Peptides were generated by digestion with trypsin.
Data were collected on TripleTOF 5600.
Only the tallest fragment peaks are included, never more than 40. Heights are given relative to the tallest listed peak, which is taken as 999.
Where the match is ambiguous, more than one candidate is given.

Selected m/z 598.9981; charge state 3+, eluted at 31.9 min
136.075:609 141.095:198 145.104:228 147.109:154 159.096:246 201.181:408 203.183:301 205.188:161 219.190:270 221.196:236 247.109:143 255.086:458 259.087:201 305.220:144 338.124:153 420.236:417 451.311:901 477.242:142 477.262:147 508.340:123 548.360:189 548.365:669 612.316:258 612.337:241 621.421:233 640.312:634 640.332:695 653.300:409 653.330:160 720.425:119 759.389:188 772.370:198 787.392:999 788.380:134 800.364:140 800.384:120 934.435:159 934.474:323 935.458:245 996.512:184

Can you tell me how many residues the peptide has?
Number of residues: 10.

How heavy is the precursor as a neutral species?
It comes to 1793.972 Da, via (m/z − 1.00728) × 3.

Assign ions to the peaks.
136.075: immonium Y, 420.236: b1, 451.311: y1, 477.262: b2, 548.365: y2, 612.337: a3, 640.332: b3, 787.392: b4, 934.474: b5

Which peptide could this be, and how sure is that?
(itraq8)-N(deam)GYFFLEAPK(itraq8) (near certain)